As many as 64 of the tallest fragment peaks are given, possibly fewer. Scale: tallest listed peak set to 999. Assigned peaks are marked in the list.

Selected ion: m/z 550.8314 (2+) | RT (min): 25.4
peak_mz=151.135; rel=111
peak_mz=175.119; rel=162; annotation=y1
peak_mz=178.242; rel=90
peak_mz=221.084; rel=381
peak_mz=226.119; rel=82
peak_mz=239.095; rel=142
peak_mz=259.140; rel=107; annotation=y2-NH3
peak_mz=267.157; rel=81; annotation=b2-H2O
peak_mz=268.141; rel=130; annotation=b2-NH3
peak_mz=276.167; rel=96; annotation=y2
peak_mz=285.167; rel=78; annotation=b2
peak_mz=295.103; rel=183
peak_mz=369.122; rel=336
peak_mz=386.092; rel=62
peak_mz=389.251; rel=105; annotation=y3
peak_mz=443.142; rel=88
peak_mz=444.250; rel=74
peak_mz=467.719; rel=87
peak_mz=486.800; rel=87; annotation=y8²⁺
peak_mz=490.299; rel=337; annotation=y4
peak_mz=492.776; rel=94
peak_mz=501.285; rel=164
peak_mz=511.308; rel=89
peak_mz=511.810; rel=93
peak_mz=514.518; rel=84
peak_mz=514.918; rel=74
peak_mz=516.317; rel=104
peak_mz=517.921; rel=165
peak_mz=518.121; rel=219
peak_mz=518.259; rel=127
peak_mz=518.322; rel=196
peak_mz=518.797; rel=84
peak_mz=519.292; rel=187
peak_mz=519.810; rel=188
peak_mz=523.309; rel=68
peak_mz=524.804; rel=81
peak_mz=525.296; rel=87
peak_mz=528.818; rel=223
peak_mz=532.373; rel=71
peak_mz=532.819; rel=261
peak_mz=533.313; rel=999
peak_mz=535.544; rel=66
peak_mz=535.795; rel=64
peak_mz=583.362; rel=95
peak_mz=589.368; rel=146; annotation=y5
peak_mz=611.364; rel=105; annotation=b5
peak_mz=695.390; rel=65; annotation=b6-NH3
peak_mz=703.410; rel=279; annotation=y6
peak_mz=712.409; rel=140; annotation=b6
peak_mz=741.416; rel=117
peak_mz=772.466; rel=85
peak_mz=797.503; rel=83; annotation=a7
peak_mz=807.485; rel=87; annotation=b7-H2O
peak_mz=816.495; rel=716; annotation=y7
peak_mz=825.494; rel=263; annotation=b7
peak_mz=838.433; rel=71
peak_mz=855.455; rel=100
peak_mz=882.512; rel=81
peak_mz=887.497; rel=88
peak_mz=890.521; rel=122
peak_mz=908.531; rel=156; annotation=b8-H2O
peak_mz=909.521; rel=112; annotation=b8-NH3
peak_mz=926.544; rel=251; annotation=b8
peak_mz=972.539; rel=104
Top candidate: QRLNVTITR
Certainty: 99%
Modified residues: none | Molecular formula: C46H85N17O14 | Error: +1.9 ppm | Matched intensity: 36% | Taxon: Homo sapiens | Precursor neutral mass: 1099.648 Da

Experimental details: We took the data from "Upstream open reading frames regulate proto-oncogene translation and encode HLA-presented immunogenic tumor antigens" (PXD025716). In terms of species, the sample is from Homo sapiens. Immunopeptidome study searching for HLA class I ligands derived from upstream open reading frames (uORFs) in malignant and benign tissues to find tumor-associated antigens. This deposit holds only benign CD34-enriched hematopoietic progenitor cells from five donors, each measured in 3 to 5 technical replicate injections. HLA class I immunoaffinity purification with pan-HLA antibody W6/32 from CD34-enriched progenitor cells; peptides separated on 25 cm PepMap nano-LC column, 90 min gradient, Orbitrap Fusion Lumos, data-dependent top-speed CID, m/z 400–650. Experimental condition: material: CD34-enriched hematopoietic progenitor cells from mobilized blood; clinical group: benign (no hematological malignancy); extract: HLA class I peptides (W6/32 immunoaffinity); method: nano-LC-MS/MS, Orbitrap Fusion Lumos, CID, positive. Digestion enzyme: none used. Spectra were acquired by CID fragmentation.